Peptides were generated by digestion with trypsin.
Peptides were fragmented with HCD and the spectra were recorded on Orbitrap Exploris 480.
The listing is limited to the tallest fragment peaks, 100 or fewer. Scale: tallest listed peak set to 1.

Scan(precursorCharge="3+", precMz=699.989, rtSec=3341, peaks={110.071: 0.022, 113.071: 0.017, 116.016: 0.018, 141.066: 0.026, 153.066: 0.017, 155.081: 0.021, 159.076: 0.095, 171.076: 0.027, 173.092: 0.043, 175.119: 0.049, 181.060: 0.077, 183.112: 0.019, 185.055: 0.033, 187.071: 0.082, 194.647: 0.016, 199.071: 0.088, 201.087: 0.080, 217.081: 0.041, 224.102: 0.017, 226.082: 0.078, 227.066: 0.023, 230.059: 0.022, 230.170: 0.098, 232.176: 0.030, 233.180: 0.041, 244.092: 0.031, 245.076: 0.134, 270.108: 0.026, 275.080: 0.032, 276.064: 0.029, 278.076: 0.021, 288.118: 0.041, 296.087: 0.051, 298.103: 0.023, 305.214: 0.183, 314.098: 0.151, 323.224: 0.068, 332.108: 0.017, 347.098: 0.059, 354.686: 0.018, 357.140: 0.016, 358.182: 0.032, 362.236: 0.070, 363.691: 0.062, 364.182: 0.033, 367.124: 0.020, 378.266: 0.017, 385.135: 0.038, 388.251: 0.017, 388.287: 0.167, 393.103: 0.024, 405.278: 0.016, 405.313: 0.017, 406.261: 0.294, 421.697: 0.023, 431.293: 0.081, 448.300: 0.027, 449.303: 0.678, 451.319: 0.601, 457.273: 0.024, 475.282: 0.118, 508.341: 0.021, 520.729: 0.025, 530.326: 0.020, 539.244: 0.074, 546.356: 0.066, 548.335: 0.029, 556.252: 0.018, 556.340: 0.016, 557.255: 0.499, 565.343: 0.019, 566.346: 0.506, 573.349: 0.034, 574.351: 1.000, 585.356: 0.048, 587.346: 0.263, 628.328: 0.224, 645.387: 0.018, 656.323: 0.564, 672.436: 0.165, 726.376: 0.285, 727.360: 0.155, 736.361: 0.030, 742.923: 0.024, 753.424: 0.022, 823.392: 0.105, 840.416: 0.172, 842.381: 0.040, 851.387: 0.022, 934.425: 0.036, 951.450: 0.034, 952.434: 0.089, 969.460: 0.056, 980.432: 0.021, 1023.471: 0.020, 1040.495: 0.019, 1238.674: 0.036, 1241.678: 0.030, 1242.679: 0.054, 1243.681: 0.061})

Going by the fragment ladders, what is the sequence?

The precursor ion at m/z 699.989 carries charge 3+, so its neutral mass is 2096.945 Da.

y series, C-terminal residue first, counted from water plus a proton (19.018):
y1 451.319: +432.301 = K(+304.21)
y2 566.346: +115.027 = D
y3 726.376: +160.030 = C(+57.02)
y4 840.416: +114.040 = N
y5 969.460: +129.044 = E
y6 1040.495: +71.035 = A
What remains between the final y ion and the whole peptide (MH+)? 1057.46 = a gap, not read here

Reading from the N-terminal end, the b series starts at a proton (1.007):
b1 406.261: +405.254 = T with the terminal +304.21
b2 557.255: +150.994 = C(+47.98)
b3 656.323: +99.068 = V
b4 727.360: +71.037 = A
b5 842.381: +115.021 = D

Given the precursor mass, the b ion at 842.381 and the y ion at 1040.495 break bonds that are 216.08 apart: a gap that fits D + T, or E + S (order open)

Result: [TMTpro]-TC[Trioxidation]VAD[gap 216.08]AENC[Carbamidomethyl]DK[TMTpro], incomplete where a mass is shown.

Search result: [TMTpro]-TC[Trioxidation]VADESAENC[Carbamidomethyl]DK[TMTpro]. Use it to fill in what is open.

ES accounts for the 216.08 gap (calc. 216.075).
Its calculated mass is 2096.949 Da, and the precursor gives 2096.945.

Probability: 90%
Interpreted peaks: int(SA-H2O) 141.066, int(SA) 159.076, int(AE-CO) 173.092, int(AD) 187.071, int(ES-H2O) 199.071, int(AE) 201.087, int(ES) 217.081, int(EN-H2O) 226.082, int(DE-H2O) 227.066, int(EN) 244.092, int(DE) 245.076, int(ESA-H2O) 270.108, int(NC[Carbamidomethyl]) 275.080, int(C[Carbamidomethyl]D) 276.064, int(ESA) 288.118, whole tag 305.214, int(DES-H2O) 314.098, int(DES) 332.108, y3-H2O^2 354.686, y3^2 363.691, a1 378.266, b1 406.261, y1 451.319, b2-H2O 539.244, y2-H2O 548.335, b2 557.255, y2 566.346, a3 628.328, b3 656.323, y3 726.376, b4 727.360, y4-NH3 823.392, y4 840.416, b5 842.381, y5-H2O 951.450, y5-NH3 952.434, y5 969.460, y6-NH3 1023.471, y6 1040.495